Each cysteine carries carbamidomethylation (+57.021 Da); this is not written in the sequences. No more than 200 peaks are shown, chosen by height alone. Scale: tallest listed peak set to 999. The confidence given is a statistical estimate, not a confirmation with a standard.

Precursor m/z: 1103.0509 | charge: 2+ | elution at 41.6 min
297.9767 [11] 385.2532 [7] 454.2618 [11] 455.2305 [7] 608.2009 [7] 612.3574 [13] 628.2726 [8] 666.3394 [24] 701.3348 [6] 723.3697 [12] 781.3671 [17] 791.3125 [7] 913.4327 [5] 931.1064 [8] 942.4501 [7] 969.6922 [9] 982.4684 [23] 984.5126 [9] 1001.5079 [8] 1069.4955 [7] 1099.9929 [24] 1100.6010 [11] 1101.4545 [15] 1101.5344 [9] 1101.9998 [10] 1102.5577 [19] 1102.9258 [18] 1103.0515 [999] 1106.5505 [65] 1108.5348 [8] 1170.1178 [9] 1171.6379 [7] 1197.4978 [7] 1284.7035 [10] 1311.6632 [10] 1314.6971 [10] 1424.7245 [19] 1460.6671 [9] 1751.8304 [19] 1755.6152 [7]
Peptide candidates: {"IKPDPDN[+0.9840]GTITITDTGIGM[+15.9949]TK": 0.85}
Precursor error: -0.4 ppm | Intensity explained: 75% | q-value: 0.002 | Neutral mass: 2204.087 Da | Order taken from the database: I1-K2, P3-D4, P5-D6, G8-D14, T15-K21
Fragment assignments: 1103.0515 p^2, 666.3394 b6, 982.4684 y19^2, 1751.8304 y17, 1424.7245 y14, 781.3671 b7, 723.3697 y7, 454.2618 b4

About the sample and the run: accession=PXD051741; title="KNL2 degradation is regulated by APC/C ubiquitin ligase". Source organism: Arabidopsis thaliana. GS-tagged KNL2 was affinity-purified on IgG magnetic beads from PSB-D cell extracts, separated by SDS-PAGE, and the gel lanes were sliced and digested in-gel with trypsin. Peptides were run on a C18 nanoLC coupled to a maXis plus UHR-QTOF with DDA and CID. Sample details: extract: IgG bead affinity purification, in-gel tryptic digest. Cleaved with trypsin. Which instrument? maXis.